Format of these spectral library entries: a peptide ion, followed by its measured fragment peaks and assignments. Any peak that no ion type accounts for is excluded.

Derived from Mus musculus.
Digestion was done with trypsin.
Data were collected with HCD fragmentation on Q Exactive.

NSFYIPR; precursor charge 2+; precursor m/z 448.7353
782.42 12 y(6)
764.41 4 y(6)-18
695.39 62 y(5)
548.32 100 y(4)
385.26 29 y(3)
349.15 11 b(3)
332.12 6 b(3)-17
331.14 6 b(3)-18
311.14 5 internal-FY
283.14 6 internal-FY-28
272.17 37 y(2)
255.15 25 y(2)-17
235.11 3 internal-SF
217.10 3 internal-SF-18
207.11 15 internal-SF-28
202.08 17 b(2)
184.07 3 b(2)-18
175.12 15 y(1)
174.09 23 a(2)
136.08 11 Imm-Y
Certainty: very strong